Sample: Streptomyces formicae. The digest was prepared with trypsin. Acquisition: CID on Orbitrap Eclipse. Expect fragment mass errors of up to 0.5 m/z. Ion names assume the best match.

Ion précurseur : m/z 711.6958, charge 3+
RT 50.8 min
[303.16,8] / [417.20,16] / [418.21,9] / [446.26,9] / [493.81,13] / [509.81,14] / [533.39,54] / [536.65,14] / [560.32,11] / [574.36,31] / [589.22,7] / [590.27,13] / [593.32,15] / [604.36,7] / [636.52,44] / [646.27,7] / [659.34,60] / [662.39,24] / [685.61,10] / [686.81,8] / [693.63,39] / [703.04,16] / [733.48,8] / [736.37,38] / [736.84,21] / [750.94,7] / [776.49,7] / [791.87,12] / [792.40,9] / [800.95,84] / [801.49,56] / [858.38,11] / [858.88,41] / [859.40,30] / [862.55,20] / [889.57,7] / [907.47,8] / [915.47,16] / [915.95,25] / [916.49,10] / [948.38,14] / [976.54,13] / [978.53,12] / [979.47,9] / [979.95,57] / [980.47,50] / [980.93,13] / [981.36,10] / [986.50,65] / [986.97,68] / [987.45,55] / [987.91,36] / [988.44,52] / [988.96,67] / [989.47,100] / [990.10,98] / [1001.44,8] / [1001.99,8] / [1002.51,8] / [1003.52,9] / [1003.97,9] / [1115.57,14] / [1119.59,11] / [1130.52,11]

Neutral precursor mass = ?
Result 2132.066 Da; calc: (m/z − 1.00728) × 3.

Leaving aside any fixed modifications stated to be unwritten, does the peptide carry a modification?
Yes, the peptide carries a TMTpro tag on the N-terminus.

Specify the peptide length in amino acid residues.
16 residues.

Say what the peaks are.
889.57 is y8, 986.50 is y9 +P, 493.81 is y9 2+, 1115.57 is y10 +E, 636.52 is y11 2+ +R, 736.37 is y13 2+ +AE, 800.95 is y14 2+ +E, 858.38 is y15 2+ +D, 533.39 is b2 +(+304.21)-LD, 662.39 is b3 +E, 733.48 is b4 +A, 862.55 is b5 +E, 509.81 is b6 2+ +R, 574.36 is b7 2+ +E, 750.94 is b11 2+, 915.47 is b14 2+ +SEI, 979.95 is b15 2+ +E, 1001.44 is b6-NH3, 417.20 is y3 or y7 2+

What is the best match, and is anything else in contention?
  (+304.21)-LDEAEREPGAQSEIER, 99%